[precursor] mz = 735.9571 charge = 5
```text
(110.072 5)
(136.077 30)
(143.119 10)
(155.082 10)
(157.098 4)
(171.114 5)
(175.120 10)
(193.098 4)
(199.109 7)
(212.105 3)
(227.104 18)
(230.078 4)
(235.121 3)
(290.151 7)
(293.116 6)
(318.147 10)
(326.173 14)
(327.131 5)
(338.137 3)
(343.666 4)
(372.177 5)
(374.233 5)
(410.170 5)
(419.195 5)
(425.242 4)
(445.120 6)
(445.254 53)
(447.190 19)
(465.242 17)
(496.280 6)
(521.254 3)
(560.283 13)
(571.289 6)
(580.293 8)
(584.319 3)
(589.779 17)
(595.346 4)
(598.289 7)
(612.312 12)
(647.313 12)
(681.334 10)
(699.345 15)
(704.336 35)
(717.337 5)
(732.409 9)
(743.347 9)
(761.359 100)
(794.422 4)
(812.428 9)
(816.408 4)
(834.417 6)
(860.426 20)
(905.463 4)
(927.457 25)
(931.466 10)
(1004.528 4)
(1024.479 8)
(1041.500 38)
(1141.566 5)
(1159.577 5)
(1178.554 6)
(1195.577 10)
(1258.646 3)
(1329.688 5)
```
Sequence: [iTRAQ8plex]-C[Carbamidomethyl]FSIDNPGYEPEVVAVHPGGDTVAVGGSDGNVR, probability 99%
Chemical formula: C151[13C]7H243N44[15N]O54S
Calculated mass: 3674.7578 Da
Intensity explained: 83%
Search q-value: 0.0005
Residues whose order the peaks leave open: P7-G8, E10-V23, G30-V32
Peak annotations: 175.120 is y1, 445.254 is y4, 560.283 is y5, 647.313 is y6, 704.336 is y7, 761.359 is y8, 860.426 is y9, 931.466 is y10, 1159.577 is y24++, 465.242 is b1, 612.312 is b2, 699.345 is b3, 812.428 is b4, 927.457 is b5, 1041.500 is b6, 1195.577 is b8, 343.666 is y7-H2O++, 743.347 is y8-H2O, 372.177 is y8-H2O++, 681.334 is b3-H2O, 794.422 is b4-H2O, 1024.479 is b6-NH3, 1178.554 is b8-NH3, 584.319 is a2, 143.119 is internal VA-CO, 155.082 is internal PG, 157.098 is internal VG, 171.114 is internal VA, 199.109 is internal EP-CO, 212.105 is internal NP, 227.104 is internal EP, 230.078 is internal DN, 235.121 is internal HP, 293.116 is internal YE, 318.147 is internal PGY, 326.173 is internal PEV, 327.131 is internal DNP, 425.242 is internal PEVV, 447.190 is internal PGYE, 496.280 is internal PEVVA, 595.346 is internal PEVVAV, 110.072 is imm H, 136.077 is imm Y

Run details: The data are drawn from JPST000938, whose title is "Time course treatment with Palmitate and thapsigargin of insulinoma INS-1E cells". Species: Rattus rattus. Experimental condition: material: INS-1E insulinoma cells; strain: INS-1E. Protease used: trypsin. Fragment spectra were generated by HCD and measured on LTQ Orbitrap Velos.